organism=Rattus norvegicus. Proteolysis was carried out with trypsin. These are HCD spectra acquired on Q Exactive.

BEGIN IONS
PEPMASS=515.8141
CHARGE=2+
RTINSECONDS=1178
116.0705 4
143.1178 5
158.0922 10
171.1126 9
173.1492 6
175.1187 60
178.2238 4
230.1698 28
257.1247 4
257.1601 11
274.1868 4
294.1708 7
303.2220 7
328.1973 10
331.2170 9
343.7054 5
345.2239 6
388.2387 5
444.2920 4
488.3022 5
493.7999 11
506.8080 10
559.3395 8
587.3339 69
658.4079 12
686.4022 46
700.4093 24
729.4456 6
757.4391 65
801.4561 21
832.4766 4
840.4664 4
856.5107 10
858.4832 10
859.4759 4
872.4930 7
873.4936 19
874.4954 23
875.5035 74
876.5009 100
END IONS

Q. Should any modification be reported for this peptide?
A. Yes. What should be reported: a TMT 6/10/11-plex tag on the N-terminus.

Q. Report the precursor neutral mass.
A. 1029.614 Da, which is the difference m/z − 1.00728 multiplied by 2.

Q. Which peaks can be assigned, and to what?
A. y1 +R = 175.1187; y2 +V = 274.1868; y3 +A = 345.2239; y4 +V = 444.2920; y7 +GQA = 700.4093; b1 +[TMT6plex]-T = 331.2170; b2 +G = 388.2387; b4 +QA = 587.3339; b5 +V = 686.4022; b6 +A = 757.4391; b7 +V = 856.5107; y1-NH3 = 158.0922; y2-NH3 = 257.1601; y3-NH3 = 328.1973; a1 = 303.2220; a3 = 488.3022; a4 = 559.3395; a5 = 658.4079; a6 = 729.4456; prec-H2O^2+ = 506.8080; internal AV-CO = 143.1178; internal AV = 171.1126; internal GQA = 257.1247; tag ion = 230.1698

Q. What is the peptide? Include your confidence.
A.
* [TMT6plex]-TGQAVAVR - 99%

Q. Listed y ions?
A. y1, y2, y3, y4 and y7.

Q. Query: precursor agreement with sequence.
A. The expected m/z is 515.8140, making the error +0.3 ppm.

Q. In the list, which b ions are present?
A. b1, b2, b4, b5, b6 and b7.